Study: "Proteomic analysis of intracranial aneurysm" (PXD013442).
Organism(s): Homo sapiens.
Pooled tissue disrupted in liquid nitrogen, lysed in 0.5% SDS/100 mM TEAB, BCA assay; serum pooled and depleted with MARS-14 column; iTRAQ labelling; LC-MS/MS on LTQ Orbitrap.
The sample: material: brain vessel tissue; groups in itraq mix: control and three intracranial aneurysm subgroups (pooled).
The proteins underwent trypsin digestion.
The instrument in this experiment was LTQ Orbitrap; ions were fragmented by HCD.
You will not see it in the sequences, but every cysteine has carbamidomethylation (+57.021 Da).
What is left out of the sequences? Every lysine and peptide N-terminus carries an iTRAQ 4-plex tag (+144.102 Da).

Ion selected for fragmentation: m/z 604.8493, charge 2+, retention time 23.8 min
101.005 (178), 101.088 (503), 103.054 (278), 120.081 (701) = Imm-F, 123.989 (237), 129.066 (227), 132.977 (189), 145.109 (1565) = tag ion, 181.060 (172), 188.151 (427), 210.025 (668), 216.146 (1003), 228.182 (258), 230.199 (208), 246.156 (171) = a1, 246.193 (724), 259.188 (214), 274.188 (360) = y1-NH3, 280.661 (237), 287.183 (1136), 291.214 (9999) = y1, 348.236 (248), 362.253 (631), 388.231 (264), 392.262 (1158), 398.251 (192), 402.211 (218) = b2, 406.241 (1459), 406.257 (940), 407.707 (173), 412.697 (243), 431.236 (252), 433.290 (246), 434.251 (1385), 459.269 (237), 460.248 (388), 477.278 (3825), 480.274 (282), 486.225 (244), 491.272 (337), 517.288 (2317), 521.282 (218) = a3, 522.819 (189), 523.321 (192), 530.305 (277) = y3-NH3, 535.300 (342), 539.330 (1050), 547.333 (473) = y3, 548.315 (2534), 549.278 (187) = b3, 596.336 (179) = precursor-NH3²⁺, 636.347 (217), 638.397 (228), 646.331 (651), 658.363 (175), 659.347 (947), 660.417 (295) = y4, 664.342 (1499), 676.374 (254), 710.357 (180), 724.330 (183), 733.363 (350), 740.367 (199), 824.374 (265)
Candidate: EQFLQQK
Confidence: fairly confident
Monoisotopic mass: 1207.6805 Da
Precursor mass error: +3.0 ppm
Share of listed intensity explained: 32%
Bonds covered: 4 of 6
Neutral mass: 1207.684 Da
Order not shown by the fragments: E1-Q2